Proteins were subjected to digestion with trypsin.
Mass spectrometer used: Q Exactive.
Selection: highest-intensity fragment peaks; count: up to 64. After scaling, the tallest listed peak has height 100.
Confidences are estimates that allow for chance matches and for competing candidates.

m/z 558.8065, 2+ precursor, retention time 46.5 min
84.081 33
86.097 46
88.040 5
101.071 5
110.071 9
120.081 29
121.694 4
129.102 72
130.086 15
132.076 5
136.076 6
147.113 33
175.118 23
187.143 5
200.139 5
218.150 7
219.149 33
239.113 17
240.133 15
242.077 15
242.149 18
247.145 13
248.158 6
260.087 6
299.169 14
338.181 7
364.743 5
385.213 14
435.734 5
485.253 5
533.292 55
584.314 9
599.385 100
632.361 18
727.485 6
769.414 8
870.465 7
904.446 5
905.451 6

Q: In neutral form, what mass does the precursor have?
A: 1115.598 Da, from (m/z − 1.00728) × 2.

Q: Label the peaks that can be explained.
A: 147.11 y1; 248.16 y2; 533.29 y5; 632.36 y6; 769.41 y7; 385.21 y7^2; 870.47 y8; 435.73 y8^2; 247.15 b2; 485.25 b4; 584.31 b5; 129.10 y1-18; 130.09 y1-17; 219.15 a2; 338.18 int. VTH; 84.08 imm(K-17); 110.07 imm(H); 120.08 imm(F)

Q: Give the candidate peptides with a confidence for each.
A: FVTHVPSTTK (99%)

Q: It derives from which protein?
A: Sulfite reductase [NADPH] flavoprotein component (MET10, P39692), residues 291 to 300.

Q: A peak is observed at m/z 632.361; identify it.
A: It is y6 at m/z 632.361: the last 6 residues (VPSTTK), charge 1+.

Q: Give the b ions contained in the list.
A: b2, b4 and b5.